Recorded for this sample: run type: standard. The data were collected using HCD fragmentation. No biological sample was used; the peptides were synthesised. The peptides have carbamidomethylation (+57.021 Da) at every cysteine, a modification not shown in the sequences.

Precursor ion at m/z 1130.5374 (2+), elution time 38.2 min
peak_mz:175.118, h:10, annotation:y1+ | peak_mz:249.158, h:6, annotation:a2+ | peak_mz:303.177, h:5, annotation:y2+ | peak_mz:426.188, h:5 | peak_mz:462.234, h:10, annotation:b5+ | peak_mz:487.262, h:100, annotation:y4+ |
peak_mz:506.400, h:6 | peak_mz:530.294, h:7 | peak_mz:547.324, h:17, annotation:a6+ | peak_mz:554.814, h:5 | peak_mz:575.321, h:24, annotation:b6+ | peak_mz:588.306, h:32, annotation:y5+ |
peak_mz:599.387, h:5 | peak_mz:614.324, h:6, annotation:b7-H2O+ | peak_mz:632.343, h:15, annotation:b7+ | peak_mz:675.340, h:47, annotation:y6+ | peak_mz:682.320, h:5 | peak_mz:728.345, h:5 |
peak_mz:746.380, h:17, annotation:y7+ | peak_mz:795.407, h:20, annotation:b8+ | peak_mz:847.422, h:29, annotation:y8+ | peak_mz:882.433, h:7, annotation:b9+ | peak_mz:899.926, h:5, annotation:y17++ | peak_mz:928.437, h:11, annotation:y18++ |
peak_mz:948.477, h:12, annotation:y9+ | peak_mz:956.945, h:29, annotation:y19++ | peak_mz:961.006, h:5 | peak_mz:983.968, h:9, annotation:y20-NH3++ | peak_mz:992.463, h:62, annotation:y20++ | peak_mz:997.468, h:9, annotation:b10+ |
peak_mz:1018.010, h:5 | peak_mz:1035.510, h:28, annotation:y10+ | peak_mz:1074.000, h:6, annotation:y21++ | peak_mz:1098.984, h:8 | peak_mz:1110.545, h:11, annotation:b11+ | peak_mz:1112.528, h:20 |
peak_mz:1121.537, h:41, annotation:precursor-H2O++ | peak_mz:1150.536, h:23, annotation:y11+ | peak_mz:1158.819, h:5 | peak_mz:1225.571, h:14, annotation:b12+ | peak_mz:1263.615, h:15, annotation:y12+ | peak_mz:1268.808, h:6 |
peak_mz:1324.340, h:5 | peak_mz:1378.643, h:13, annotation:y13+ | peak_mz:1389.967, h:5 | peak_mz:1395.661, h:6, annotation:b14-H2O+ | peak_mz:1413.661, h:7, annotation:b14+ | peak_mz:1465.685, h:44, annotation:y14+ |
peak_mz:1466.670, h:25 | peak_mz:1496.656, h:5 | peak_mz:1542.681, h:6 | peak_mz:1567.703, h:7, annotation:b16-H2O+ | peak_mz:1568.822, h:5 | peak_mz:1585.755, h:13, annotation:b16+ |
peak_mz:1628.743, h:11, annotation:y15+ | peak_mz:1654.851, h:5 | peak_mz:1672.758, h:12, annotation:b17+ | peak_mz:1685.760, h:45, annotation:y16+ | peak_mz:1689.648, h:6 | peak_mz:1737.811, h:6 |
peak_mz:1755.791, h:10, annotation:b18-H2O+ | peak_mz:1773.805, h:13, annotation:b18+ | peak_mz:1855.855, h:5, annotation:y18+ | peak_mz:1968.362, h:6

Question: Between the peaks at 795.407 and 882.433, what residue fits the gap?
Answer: Peak-to-peak difference 87.026; matches serine (S), residue mass 87.032.

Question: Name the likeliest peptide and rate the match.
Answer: LYAGGLGYSDLDSTTASTPSQR [99%]

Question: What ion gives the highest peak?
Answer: The m/z 487.262 peak is y4+, meaning the last 4 residues (PSQR), charge 1+.

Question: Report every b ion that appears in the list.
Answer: b5, b6, b7, b8, b9, b10, b11, b12, b14, b16, b17 and b18.

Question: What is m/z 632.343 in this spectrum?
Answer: It is b7+ at m/z 632.343: the first 7 residues (LYAGGLG), charge 1+.

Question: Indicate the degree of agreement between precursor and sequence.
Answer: Expected m/z 1130.5400; deviation -2.3 ppm.